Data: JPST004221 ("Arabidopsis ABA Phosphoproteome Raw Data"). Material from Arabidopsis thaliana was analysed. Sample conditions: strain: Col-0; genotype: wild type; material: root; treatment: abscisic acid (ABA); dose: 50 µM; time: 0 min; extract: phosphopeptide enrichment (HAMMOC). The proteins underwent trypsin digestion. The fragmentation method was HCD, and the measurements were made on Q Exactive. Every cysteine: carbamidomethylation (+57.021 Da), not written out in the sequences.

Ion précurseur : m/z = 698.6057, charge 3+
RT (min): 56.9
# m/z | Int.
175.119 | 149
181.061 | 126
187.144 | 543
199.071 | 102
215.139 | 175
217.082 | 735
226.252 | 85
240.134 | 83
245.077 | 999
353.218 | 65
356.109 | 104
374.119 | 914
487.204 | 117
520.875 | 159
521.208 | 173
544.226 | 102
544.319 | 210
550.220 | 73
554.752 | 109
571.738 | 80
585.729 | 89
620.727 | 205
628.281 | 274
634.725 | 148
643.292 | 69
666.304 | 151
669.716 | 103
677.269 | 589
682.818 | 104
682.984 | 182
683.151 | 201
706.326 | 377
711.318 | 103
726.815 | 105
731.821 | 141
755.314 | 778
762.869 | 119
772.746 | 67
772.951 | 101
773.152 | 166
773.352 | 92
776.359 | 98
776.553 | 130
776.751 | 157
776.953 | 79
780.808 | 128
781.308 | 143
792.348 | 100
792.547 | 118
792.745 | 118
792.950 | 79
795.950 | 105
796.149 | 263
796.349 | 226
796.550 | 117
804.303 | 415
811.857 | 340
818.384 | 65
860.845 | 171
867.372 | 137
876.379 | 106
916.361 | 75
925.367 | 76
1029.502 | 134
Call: DEELGVIS(ph)DDDDS(ph)PSGKR [98%]
Modifications: phosphorylation on S8 and phosphorylation on S13
Calculated monoisotopic mass: 2092.7875 Da
Precursor mass error: +3.7 ppm
Precursor neutral mass: 2092.795 Da
Residues whose order the peaks leave open: D1-E2, S8-D12, P14-K17
Fragment annotation:
- 175.12: y1
- 544.32: y5
- 711.32: y6
- 669.72: y11(2+)
- 804.30: y14(2+)
- 860.85: y15(2+)
- 925.37: y16(2+)
- 245.08: b2
- 374.12: b3
- 487.20: b4
- 544.23: b5
- 643.29: b6
- 620.73: y11-H3PO4(2+)
- 677.27: y12-H3PO4(2+)
- 755.31: y14-H3PO4(2+)
- 811.86: y15-H3PO4(2+)
- 876.38: y16-H3PO4(2+)
- 916.36: y16-H2O(2+)
- 356.11: b3-H2O
- 217.08: a2